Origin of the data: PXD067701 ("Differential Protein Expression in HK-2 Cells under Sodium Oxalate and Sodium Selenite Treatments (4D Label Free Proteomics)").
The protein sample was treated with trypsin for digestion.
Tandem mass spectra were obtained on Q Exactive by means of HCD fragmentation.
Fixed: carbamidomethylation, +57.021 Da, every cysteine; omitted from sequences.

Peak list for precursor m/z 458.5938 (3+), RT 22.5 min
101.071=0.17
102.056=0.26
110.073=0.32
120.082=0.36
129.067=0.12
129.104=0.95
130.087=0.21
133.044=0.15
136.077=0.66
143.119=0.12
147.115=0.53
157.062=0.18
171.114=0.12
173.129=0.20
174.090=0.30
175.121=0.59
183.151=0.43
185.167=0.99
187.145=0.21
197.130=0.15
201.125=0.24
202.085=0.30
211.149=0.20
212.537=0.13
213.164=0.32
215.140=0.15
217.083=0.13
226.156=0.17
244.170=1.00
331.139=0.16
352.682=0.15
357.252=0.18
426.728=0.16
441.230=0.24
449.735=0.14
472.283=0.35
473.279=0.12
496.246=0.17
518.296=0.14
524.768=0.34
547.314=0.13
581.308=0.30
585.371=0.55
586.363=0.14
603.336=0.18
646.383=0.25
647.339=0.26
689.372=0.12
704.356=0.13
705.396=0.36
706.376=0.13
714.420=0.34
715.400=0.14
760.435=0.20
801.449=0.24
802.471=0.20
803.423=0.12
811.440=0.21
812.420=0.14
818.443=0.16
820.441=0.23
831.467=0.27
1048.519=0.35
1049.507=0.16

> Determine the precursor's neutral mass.
Neutral mass: 1372.760 Da; formula: (m/z − 1.00728) × 3.

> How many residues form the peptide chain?
The peptide is 12 residues long.

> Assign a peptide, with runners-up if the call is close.
  IVIGCALEDQKK	confident, 99%

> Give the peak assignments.
y1 147.115; y4 518.296; y5 647.339; y6 760.435; y7 831.467; y8(2+) 496.246; y9 1048.519; y9(2+) 524.768; y10(2+) 581.308; b2 213.164; y1-18 129.104; y1-17 130.087; a2 185.167; imm. Q 101.071; imm. E 102.056; imm. C(cam) 133.044

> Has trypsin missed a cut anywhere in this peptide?
Missed sites: 1, after K11.